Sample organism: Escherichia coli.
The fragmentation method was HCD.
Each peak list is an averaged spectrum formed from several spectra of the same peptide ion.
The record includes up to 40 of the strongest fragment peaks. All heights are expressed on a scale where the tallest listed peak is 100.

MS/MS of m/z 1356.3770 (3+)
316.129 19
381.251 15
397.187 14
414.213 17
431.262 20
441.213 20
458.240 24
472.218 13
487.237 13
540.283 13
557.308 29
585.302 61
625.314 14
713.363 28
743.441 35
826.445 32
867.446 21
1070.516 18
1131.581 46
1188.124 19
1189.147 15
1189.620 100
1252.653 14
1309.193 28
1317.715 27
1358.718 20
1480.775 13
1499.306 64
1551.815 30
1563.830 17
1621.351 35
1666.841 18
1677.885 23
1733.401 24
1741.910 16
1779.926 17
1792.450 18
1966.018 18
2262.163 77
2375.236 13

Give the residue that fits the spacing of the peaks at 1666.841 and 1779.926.
The residue mass of leucine or isoleucine (L/I) is 113.084, which matches the gap of 113.085.

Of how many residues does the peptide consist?
36 residues.

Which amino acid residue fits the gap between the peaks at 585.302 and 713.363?
Taking the difference yields 128.061, in agreement with glutamine (Q), residue mass 128.059.

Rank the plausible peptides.
  GIEWVQIDEPALVLELPQAWLDAYKPAYDALQGQVK (0.99)

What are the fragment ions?
1189.620 = y11; 2262.163 = y20; 1499.306 = y27++; 585.302 = b5; 1131.581 = y20++; 1621.351 = y29++; 743.441 = y7; 826.445 = b7; 1551.815 = y14; 557.308 = a5; 1309.193 = y23++; 713.363 = b6; 1317.715 = y12; 1733.401 = y31-NH3++; 1677.885 = y30++; 1358.718 = y24++; 431.262 = y4; 316.129 = int. EW; 1188.124 = y21++; 1666.841 = y15; 1966.018 = y17; 1070.516 = b9; 1563.830 = b14; 414.213 = int. WVQ; 1779.926 = y16; 1741.910 = y31++; 381.251 = int. PALV; 1252.653 = y22++; 1480.775 = y13; 2375.236 = y21

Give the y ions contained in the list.
y4, y7, y11, y12, y13, y14, y15, y16, y17, y20, y21, y22, y23, y24, y27, y29, y30 and y31.

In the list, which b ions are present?
b5, b6, b7, b9 and b14.